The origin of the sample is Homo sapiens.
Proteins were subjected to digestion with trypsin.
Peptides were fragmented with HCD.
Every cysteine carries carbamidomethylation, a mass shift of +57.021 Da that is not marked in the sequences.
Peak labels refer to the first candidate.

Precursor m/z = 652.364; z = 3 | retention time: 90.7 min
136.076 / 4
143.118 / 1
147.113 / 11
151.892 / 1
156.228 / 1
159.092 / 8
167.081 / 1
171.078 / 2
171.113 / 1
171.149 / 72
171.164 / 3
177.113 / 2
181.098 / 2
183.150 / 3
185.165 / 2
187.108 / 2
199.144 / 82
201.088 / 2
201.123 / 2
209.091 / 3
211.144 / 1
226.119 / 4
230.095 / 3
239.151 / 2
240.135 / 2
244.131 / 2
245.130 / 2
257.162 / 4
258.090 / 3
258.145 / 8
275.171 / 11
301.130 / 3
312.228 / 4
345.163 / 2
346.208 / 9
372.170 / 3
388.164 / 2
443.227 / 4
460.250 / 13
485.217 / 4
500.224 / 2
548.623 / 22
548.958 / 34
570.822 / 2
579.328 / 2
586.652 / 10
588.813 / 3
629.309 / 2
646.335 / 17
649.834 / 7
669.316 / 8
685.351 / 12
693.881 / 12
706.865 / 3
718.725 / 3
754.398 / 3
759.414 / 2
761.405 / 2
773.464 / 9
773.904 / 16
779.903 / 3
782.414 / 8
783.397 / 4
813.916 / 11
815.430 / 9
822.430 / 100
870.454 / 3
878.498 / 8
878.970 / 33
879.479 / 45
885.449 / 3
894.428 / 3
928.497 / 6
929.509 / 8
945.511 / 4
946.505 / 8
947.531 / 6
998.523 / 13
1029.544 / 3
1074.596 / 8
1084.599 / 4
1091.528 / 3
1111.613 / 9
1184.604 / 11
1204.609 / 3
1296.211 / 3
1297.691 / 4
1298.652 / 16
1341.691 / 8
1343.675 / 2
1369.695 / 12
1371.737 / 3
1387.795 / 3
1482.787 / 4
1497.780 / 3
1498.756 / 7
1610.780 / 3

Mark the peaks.
147.11 [y1] | 275.17 [y2] | 346.21 [y3] | 460.25 [y4] | 646.34 [y5] | 759.41 [y6] | 693.88 [y11 2+] | 773.90 [y12 2+] | 822.43 [y13 2+] | 548.62 [y13 3+] | 878.97 [y14 2+] | 928.50 [y15 2+] | 199.14 [b2] | 312.23 [b3] | 257.16 [y2-H2O] | 258.15 [y2-NH3] | 443.23 [y4-NH3] | 629.31 [y5-NH3] | 813.92 [y13-NH3 2+] | 870.45 [y14-NH3 2+] | 171.15 [a2] | 183.15 [LP-CO internal] | 211.14 [LP internal] | 230.10 [PC-CO internal] | 245.13 [MI internal] | 258.09 [PC internal] | 301.13 [WN internal] | 388.16 [CNL internal] | 485.22 [LPCN internal] | 500.22 [WNAQ internal] | 754.40 [PCNLLR internal] | 159.09 [immonium W] | 548.96 [y13 3+ iso1] | 879.48 [y14 2+ iso1]

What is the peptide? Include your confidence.
1) VVLPCNLLRMIWNAQK, probability 99%